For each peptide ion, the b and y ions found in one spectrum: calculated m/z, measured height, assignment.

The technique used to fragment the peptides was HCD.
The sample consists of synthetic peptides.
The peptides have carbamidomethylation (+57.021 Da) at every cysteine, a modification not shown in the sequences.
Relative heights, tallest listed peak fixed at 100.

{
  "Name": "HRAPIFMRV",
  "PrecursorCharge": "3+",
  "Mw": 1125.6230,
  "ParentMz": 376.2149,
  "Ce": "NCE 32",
  "peaks": [[118.086, 7.0, "y1"], [147.587, 30.0, "b2²⁺"], [183.106, 37.0, "b3²⁺"], [203.118, 6.0, "y3²⁺"], [231.632, 38.0, "b4²⁺"], [276.652, 2.0, "y4²⁺"], [288.174, 10.0, "b5²⁺"], [294.167, 25.0, "b2"], [361.708, 4.0, "b6²⁺"], [365.204, 45.0, "b3"], [381.720, 1.0, "y6²⁺"], [405.228, 37.0, "y3"], [462.257, 4.0, "b4"], [495.289, 9.0, "y8²⁺"], [552.296, 100.0, "y4"], [575.341, 16.0, "b5"], [665.380, 14.0, "y5"], [722.410, 3.0, "b6"], [762.433, 5.0, "y6"], [833.470, 2.0, "y7"]]
}

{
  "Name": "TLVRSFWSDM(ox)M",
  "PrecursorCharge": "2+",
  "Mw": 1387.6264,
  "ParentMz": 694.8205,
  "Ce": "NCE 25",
  "peaks": [[150.058, 37.0, "y1"], [215.139, 63.0, "b2"], [297.094, 100.0, "y2"], [314.207, 8.0, "b3"], [412.121, 32.0, "y3"], [470.309, 31.0, "b4"], [499.153, 50.0, "y4"], [546.777, 22.0, "b9²⁺"], [557.341, 10.0, "b5"], [620.295, 8.0, "b10²⁺"], [685.232, 24.0, "y5"], [704.409, 53.0, "b6"], [890.488, 83.0, "b7"], [977.520, 24.0, "b8"], [1092.547, 42.0, "b9"], [1174.502, 7.0, "y9"], [1239.583, 5.0, "b10"]]
}

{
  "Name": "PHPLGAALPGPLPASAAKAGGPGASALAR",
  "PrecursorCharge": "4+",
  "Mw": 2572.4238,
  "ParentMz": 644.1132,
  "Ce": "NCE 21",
  "peaks": [[235.119, 3.0, "b2"], [322.679, 3.0, "b7²⁺"], [379.221, 7.0, "b8²⁺"], [427.748, 2.0, "b9²⁺"], [456.259, 5.0, "b10²⁺"], [484.935, 26.0, "y17³⁺"], [504.785, 6.0, "b11²⁺"], [554.981, 7.0, "y19³⁺"], [561.327, 21.0, "b12²⁺"], [563.820, 2.0, "y13²⁺"], [573.314, 2.0, "b6"], [599.339, 2.0, "y14²⁺"], [606.339, 100.0, "y21³⁺"], [642.855, 5.0, "y15²⁺"], [644.352, 54.0, "b7"], [645.368, 9.0, "y7"], [678.373, 3.0, "y16²⁺"], [726.900, 65.0, "y17²⁺"], [757.436, 43.0, "b8"], [780.445, 3.0, "y27³⁺"], [783.442, 2.0, "y18²⁺"], [831.968, 9.0, "y19²⁺"], [860.479, 7.0, "y20²⁺"], [909.005, 29.0, "y21²⁺"], [911.510, 6.0, "b10"], [1121.647, 6.0, "b12"]]
}

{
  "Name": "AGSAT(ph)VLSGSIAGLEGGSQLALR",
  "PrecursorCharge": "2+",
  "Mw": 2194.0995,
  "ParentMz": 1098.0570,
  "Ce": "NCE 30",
  "peaks": [[175.119, 16.0, "y1"], [288.203, 10.0, "y2"], [359.240, 18.0, "y3"], [472.324, 12.0, "y4"], [744.436, 14.0, "y7"], [801.458, 53.0, "y8"], [930.500, 48.0, "y9"], [1043.584, 13.0, "y10"], [1100.606, 100.0, "y11"], [1171.643, 92.0, "y12"], [1284.727, 31.0, "y13"], [1371.759, 17.0, "y14"], [1428.781, 54.0, "y15"], [1515.812, 87.0, "y16"], [1628.897, 49.0, "y17"]]
}

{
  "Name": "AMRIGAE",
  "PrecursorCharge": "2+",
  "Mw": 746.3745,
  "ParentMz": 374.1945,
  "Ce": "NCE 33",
  "peaks": [[148.060, 100.0, "y1"], [203.085, 5.0, "b2"], [219.098, 17.0, "y2"], [276.119, 4.0, "y3"], [359.186, 55.0, "b3"], [389.203, 3.0, "y4"], [472.270, 6.0, "b4"], [529.292, 67.0, "b5"], [545.304, 84.0, "y5"], [600.329, 46.0, "b6"], [676.345, 54.0, "y6"]]
}

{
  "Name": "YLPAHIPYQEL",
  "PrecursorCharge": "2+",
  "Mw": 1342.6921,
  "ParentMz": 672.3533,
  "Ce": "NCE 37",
  "peaks": [[132.102, 89.3, "y1"], [277.155, 42.8, "b2"], [374.207, 7.1, "b3"], [445.245, 3.6, "b4"], [552.266, 7.1, "y4"], [582.303, 78.6, "b5"], [649.319, 100.0, "y5"], [695.388, 57.1, "b6"], [762.403, 14.3, "y6"], [792.440, 7.1, "b7"], [899.462, 3.6, "y7"], [955.504, 7.1, "b8"], [970.499, 7.1, "y8"], [1067.552, 25.0, "y9"]]
}